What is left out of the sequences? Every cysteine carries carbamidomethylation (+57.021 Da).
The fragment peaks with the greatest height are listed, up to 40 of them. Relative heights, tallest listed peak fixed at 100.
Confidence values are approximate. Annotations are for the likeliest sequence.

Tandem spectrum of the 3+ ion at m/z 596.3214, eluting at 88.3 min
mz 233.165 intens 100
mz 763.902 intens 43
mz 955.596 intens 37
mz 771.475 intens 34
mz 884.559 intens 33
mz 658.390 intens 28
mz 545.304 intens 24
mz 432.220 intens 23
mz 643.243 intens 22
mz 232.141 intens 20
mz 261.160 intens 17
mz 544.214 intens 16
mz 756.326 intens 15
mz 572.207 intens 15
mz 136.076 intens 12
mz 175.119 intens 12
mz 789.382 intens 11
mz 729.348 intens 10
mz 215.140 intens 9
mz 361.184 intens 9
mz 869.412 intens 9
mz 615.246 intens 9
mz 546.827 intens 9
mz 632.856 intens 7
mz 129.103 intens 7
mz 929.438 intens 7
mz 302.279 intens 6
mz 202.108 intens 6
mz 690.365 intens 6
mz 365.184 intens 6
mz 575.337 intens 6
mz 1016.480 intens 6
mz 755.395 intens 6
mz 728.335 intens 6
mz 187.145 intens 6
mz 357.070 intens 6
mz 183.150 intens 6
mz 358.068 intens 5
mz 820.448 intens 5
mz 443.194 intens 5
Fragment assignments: {"175.119": "y(1) +R", "232.141": "y(2) +G", "361.184": "y(3) +E", "432.220": "y(4) +A", "545.304": "y(5) +L", "658.390": "y(6) +L", "771.475": "y(7) +I", "884.559": "y(8) +I", "955.596": "y(9) +A", "546.827": "y(10) 2+ +H", "575.337": "y(11) 2+ +G", "632.856": "y(12) 2+ +D", "690.365": "y(13) 2+ +D", "763.902": "y(14) 2+ +F", "820.448": "y(15) 2+ +I", "261.160": "b(2) +FI", "1016.480": "b(9)", "755.395": "y(14)-NH3 2+", "233.165": "a(2)"}
Top candidate: FIFDDGHAIILLAEGR (confidence 99%)
Elemental formula: C83H127N21O23
Monoisotopic mass: 1785.9414 Da
Intensity explained: 69%
Cleavages seen: 15 of 15
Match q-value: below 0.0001

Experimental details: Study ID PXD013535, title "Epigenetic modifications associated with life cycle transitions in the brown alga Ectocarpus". The sample material stems from Ectocarpus siliculosus. Recorded for this sample: strain: Ec32; material: histones from isolated nuclei; extract: acid-extracted histones, SDS-PAGE gel band, protease digest. Protease: trypsin. Instrument and fragmentation method: Q Exactive HF-X, HCD.